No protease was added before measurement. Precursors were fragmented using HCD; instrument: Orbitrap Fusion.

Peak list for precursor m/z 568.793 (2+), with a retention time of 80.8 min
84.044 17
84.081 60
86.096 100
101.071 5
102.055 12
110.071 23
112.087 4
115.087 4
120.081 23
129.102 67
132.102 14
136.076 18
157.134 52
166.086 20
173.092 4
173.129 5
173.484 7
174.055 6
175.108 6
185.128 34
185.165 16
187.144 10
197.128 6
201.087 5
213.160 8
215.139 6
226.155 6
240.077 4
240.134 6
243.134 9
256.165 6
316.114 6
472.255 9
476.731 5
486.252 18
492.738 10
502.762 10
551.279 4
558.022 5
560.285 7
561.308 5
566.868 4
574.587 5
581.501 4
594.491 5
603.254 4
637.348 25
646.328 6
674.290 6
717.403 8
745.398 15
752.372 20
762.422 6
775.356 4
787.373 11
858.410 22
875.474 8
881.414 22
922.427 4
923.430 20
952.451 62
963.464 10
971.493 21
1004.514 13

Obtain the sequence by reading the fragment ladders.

A neutral mass of 1135.571 Da follows from the precursor at m/z 568.793 with charge 2+.

y ladder, starting at 19.018 for water plus a proton, read from the C-terminus:
y1 166.086: +147.068 = F
y 637.348: +471.262 = residues not identified by this step
y 752.372: +115.024 = D
y 881.414: +129.042 = E
y 952.451: +71.037 = A
Subtract the last y ion from the whole peptide (MH+): 184.13 = possibly A + L/I

b ladder from the N-terminus, baseline proton = 1.007:
b2 185.128: +184.121 = possibly A + L/I
b3 256.165: +71.037 = A
b 787.373: +531.208 = residues not identified by this step
b 858.410: +71.037 = A
b 971.493: +113.083 = L/I
From the end of the b ladder to the whole peptide (MH+, less water): 147.08 = F

Across the two ladders, b 787.373 to the complement of y 637.348: 287.13 = possibly M + R, or T + W

Result: [184.121]AED[287.13]ALF, incomplete where a mass is shown. Leu and Ile weigh the same, so both are written L.

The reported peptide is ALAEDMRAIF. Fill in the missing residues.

Gap 184.121 -> AL (184.121)
Gap 287.13 -> MR (287.142)
Calculated mass 1135.570 Da; observed 1135.571 Da.

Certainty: 99%
Marked peaks: y1 (166.086), y5 (637.348), y6 (752.372), y7 (881.414), y8 (952.451), y8 2+ (476.731), b2 (185.128), b3 (256.165), b7 (787.373), b8 (858.410), b9 (971.493), b9 2+ (486.252), a2 (157.134), internal-AE-CO (173.092), internal-AE (201.087), internal-AED (316.114), imm. E-H2O (84.044), imm. L/I (86.096), imm. E (102.055), imm. R-NH3 (112.087), imm. F (120.081)